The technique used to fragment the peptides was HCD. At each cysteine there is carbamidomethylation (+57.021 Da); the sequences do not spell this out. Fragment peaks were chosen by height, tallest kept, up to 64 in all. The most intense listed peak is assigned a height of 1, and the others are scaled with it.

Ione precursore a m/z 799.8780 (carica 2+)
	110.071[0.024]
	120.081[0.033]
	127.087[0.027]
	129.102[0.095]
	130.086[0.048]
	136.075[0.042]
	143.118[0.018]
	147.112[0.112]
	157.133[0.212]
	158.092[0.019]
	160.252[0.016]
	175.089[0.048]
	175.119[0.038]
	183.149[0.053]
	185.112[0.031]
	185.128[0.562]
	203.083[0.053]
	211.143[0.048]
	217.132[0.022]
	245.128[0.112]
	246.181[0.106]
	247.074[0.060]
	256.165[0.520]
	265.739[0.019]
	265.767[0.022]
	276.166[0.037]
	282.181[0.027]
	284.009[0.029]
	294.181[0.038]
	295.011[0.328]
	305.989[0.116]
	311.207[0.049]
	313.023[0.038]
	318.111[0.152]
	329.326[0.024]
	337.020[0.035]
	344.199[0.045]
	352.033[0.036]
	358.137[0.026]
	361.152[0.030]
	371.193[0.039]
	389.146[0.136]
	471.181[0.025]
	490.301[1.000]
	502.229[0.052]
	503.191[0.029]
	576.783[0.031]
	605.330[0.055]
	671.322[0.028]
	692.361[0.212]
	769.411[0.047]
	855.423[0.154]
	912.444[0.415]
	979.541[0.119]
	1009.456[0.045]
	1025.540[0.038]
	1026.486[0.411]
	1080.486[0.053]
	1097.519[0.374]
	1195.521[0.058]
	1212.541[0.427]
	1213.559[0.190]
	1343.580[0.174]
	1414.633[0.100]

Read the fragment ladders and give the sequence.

With a charge of 2+, the precursor at m/z 799.8780 amounts to 1597.741 Da as a neutral molecule.

y series read C-terminus first; origin at water plus a proton (19.018):
y1 147.112: +128.094 = K
y2 246.181: +99.069 = V
y4 490.301: +244.120 = perhaps F + P, or L/I + M (order unknown)
y5 605.330: +115.029 = D
y6 692.361: +87.031 = S
y7 855.423: +163.062 = Y
y8 912.444: +57.021 = G
y9 1026.486: +114.042 = N
y10 1097.519: +71.033 = A
y11 1212.541: +115.022 = D
y12 1343.580: +131.039 = M
y13 1414.633: +71.053 = A
Last y ion to MH+: 184.12 = perhaps A + L/I (order unknown)

Series: b; read from: N-terminus; start: a proton (1.007):
b2 185.128: +184.121 = perhaps A + L/I (order unknown)
b3 256.165: +71.037 = A
b5 502.229: +246.064 = perhaps D + M (order unknown)

From these steps alone: (184.121 Da)AMDANGYSD(244.120 Da)VK.

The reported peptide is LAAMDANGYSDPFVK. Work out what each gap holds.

184.121 = LA (calculated 184.121)
244.120 = PF (calculated 244.121)
Its calculated mass is 1597.745 Da, and the precursor gives 1597.741.

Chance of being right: 0.99
Annotated peaks: 147.112: y1+, 246.181: y2+, 490.301: y4+, 605.330: y5+, 692.361: y6+, 855.423: y7+, 912.444: y8+, 1026.486: y9+, 1097.519: y10+, 1212.541: y11+, 1343.580: y12+, 1414.633: y13+, 185.128: b2+, 256.165: b3+, 502.229: b5+, 129.102: y1-H2O+, 130.086: y1-NH3+, 1009.456: y9-NH3+, 1195.521: y11-NH3+, 157.133: a2+, 175.089: internal-AM-CO, 203.083: internal-AM, 217.132: internal-PF-CO, 245.128: internal-PF, 247.074: internal-MD, 318.111: internal-AMD, 344.199: internal-PFV, 358.137: internal-DANG, 389.146: internal-AAMD, 120.081: Imm-F, 136.075: Imm-Y